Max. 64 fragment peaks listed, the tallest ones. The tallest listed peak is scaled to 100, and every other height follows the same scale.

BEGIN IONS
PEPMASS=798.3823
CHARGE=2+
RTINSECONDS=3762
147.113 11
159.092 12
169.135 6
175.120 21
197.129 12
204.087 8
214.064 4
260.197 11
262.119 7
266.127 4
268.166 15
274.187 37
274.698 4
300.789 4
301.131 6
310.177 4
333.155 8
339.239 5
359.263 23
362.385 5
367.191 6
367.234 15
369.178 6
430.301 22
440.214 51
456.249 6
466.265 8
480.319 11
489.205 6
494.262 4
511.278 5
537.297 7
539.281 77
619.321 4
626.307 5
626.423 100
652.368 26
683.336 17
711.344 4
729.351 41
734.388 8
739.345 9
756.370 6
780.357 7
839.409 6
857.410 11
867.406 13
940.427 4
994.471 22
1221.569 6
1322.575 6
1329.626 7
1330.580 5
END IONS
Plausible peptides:
  TSWNIHQPGEGDVR	highly likely, 90%
PTMs: none | Theoretical neutral mass: 1594.7488 Da | Explained intensity: 26% | Bonds covered: 6 of 13 | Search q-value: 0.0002 | Protein: 5-formyltetrahydrofolate cyclo-ligase (Mthfs, A0ABK0LXC0) | Protein positions: 107-120 | Species: Rattus norvegicus | Measured neutral mass: 1594.750 Da
Ions assigned: 159.092 (imm(W)) | 175.120 (y1+) | 274.187 (y2+) | 489.205 (b4+) | 711.344 (y7-H2O+) | 729.351 (y7+) | 739.345 (b6+) | 839.409 (y8-H2O+) | 857.410 (y8+) | 867.406 (b7+) | 994.471 (y9+) | 1322.575 (b12+)

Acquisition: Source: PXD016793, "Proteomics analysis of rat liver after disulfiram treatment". Sample source (organism): Rattus norvegicus. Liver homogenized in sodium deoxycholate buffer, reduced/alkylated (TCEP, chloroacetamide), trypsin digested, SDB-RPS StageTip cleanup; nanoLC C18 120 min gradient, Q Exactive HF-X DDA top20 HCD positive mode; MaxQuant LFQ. The digesting enzyme was trypsin. Method used for fragmentation: HCD.